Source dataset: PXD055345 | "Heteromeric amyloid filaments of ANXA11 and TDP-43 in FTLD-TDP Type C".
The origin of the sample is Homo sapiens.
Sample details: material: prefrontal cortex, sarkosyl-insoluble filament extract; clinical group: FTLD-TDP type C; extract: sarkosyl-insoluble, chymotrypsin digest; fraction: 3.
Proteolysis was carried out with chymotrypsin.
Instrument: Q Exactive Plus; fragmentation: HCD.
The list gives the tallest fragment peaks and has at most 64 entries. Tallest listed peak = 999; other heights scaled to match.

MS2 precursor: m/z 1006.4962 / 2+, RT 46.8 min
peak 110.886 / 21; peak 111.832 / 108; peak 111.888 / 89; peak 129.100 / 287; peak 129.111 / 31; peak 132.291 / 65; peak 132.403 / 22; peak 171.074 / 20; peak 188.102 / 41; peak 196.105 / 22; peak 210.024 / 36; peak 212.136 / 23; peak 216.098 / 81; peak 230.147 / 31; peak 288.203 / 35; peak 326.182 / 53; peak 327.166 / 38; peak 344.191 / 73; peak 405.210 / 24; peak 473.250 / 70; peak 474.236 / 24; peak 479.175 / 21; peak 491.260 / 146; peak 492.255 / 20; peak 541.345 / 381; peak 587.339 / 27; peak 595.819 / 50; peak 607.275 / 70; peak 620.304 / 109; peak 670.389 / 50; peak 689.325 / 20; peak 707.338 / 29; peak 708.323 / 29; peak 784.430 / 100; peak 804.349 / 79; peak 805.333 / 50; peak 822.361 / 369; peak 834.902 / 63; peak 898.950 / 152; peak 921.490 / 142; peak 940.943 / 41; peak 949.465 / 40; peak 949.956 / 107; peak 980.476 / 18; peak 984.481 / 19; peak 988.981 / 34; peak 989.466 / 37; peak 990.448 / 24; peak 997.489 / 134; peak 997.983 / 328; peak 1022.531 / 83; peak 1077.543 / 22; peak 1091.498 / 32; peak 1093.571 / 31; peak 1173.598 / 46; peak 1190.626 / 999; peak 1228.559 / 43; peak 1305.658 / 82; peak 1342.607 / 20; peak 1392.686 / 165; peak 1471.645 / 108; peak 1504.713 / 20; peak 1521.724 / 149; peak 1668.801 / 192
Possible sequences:
  NTKFESDPATHNEPGVRL, almost certain
Elemental formula: C86H134N26O30
Calculated mass: 2010.9759 Da
Precursor error: +1.0 ppm
Share of listed intensity explained: 81%
Backbone bonds with an ion: 15 of 17
Protein match: Septin-11 (SEPTIN11, Q9NVA2)
Protein positions: 63-80
Taxon: Homo sapiens
Precursor neutral mass: 2010.978 Da
Stretches of unproven order: P14-V16
Fragment annotation: 288.203 -> y(2) +RL, 541.345 -> y(5) +PGV, 670.389 -> y(6) +E, 784.430 -> y(7) +N, 921.490 -> y(8) +H, 1022.531 -> y(9) +T, 1093.571 -> y(10) +A, 1190.626 -> y(11) +P, 595.819 -> y(11)++, 1305.658 -> y(12) +D, 1392.686 -> y(13) +S, 1521.724 -> y(14) +E, 1668.801 -> y(15) +F, 834.902 -> y(15)++, 898.950 -> y(16)++ +K, 949.465 -> y(17)++ +T, 216.098 -> b(2) +NT, 344.191 -> b(3) +K, 491.260 -> b(4) +F, 620.304 -> b(5) +E, 707.338 -> b(6) +S, 822.361 -> b(7) +D, 990.448 -> b(9) +PA, 1091.498 -> b(10) +T, 1228.559 -> b(11) +H, 1342.607 -> b(12) +N, 1471.645 -> b(13) +E, 940.943 -> b(17)++, 1173.598 -> y(11)-NH3, 1504.713 -> y(14)-NH3, 326.182 -> b(3)-H2O, 327.166 -> b(3)-NH3, 473.250 -> b(4)-H2O, 474.236 -> b(4)-NH3, 689.325 -> b(6)-H2O, 804.349 -> b(7)-H2O, 805.333 -> b(7)-NH3, 188.102 -> a(2), 997.489 -> precursor-H2O++, 997.983 -> precursor-NH3++, 405.210 -> KFE internal, 479.175 -> FESD internal